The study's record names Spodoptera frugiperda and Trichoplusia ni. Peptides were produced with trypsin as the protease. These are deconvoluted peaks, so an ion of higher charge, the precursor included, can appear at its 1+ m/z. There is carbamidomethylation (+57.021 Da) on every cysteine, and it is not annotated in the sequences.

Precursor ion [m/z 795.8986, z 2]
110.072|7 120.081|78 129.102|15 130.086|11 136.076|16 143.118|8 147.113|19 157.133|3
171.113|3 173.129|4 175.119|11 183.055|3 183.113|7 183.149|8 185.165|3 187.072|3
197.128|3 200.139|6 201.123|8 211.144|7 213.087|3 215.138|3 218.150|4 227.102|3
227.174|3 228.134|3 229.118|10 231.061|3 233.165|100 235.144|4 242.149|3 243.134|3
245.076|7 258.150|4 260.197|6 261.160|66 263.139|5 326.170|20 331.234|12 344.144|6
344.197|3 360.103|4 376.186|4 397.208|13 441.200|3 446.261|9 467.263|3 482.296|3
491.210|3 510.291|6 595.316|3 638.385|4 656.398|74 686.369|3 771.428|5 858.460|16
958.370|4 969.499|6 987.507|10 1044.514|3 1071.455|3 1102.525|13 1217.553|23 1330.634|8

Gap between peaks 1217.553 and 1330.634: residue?
The match is leucine or isoleucine (L/I): gap 113.081, residue mass 113.084.

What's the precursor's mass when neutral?
Using (m/z − 1.00728) × 2, the mass is 1589.783 Da.

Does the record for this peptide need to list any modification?
No, nothing to report.

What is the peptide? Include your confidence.
LFLDDESDPLDALK (confidence 99%)

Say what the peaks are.
233.165 a2
120.081 imm. F
656.398 y6
261.160 b2
1217.553 y11
326.170 int(DPL)
147.113 y1
858.460 y8
129.102 y1-H2O
397.208 int(PLDA)
1102.525 y10
331.234 y3
130.086 y1-NH3
987.507 y9
229.118 int(LD)
446.261 y4
201.123 int(LD-CO)
1330.634 y12
183.149 int(PL-CO)
211.144 int(PL)
245.076 int(DE)
344.144 int(LDD)
510.291 int(PLDAL)
260.197 y2
771.428 y7
360.103 int(DDE)
376.186 int(FLD)
638.385 y6-H2O
213.087 int(DP)
491.210 int(FLDD)
231.061 int(DD)
187.072 int(DA)
441.200 int(DPLD)